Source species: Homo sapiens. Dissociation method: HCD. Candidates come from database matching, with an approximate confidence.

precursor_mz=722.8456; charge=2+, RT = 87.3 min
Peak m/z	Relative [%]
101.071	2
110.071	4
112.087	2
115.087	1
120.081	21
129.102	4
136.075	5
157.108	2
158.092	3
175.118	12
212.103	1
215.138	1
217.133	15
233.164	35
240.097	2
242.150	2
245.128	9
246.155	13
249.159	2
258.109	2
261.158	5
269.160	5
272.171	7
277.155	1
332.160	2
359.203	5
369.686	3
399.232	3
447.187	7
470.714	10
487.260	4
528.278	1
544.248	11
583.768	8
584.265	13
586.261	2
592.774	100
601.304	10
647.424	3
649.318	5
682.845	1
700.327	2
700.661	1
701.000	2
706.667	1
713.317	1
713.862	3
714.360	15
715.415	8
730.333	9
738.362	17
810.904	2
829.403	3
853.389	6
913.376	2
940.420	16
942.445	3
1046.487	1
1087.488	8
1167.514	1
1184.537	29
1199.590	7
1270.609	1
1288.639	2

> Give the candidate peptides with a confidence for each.
FIPFSDHNQSPR (probable)

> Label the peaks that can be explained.
101.071: immonium Q; 110.071: immonium H; 112.087: immonium R-17; 120.081: immonium F; 157.108: y1-18; 158.092: y1-17; 175.118: y1; 217.133: int PF-28; 233.164: a2; 245.128: int PF; 261.158: b2; 272.171: y2; 332.160: int PFS; 359.203: y3; 369.686: y6^2; 447.187: int PFSD; 470.714: y8^2; 487.260: y4; 544.248: y9^2; 583.768: y10-18^2; 584.265: y10-17^2; 592.774: y10^2; 601.304: y5; 649.318: y11^2; 738.362: y6; 853.389: y7; 940.420: y8; 1087.488: y9; 1167.514: y10-17; 1184.537: y10